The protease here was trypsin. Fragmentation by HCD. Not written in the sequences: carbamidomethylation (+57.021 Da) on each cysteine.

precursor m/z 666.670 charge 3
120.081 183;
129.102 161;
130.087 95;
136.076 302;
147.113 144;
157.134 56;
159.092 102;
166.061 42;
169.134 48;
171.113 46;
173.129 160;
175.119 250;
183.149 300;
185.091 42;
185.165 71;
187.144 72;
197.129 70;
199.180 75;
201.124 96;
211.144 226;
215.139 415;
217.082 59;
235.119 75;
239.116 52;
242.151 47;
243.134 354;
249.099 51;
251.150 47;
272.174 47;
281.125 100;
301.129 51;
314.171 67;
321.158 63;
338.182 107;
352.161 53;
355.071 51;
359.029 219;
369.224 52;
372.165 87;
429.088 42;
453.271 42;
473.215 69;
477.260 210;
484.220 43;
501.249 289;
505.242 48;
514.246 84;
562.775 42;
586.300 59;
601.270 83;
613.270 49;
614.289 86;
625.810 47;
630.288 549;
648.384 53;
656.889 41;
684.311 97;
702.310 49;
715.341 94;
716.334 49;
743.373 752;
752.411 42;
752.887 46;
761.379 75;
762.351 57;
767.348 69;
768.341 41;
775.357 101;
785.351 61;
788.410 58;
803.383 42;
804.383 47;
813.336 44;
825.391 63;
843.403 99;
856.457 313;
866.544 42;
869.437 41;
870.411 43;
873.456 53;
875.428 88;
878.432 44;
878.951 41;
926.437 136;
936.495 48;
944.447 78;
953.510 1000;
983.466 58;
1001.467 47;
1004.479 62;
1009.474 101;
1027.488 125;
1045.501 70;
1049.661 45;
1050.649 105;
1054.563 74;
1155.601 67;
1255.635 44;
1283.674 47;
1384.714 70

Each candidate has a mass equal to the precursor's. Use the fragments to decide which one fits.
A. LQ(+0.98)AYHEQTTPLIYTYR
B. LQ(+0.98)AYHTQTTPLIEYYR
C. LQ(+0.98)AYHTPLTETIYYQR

Result: B, LQ(+0.98)AYHTQTTPLIEYYR. Match counts for b and y ions: 9 for A, 21 for B and 9 for C.

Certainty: very strong, 99%
Fragment annotation: 953.510 y7, 743.373 y5, 630.288 y4, 215.139 a2, 243.134 b2, 856.457 y6, 136.076 imm. Y, 183.149 internal-PL-28, 501.249 y3, 175.119 y1, 211.144 internal-PL, 477.260 y7^2, 926.437 b8-18, 1027.488 b9-18, 338.182 y2, 843.403 b7, 715.341 b6, 372.165 internal-AYH, 614.289 b5, 514.246 b9-18^2, 944.447 b8, 1054.563 y8, 1384.714 y11, 1045.501 b9, 473.215 internal-AYHT, 314.171 b3, 1155.601 y9, 321.158 y2-17, 825.391 b7-18, 586.300 a5, 239.116 internal-HT, 301.129 internal-YH, 613.270 y4-17, 1283.674 y10, 878.432 y14^2, 1255.635 b11, 484.220 y3-17, 562.775 b10-18^2, 453.271 internal-PLIE, 869.437 y14-18^2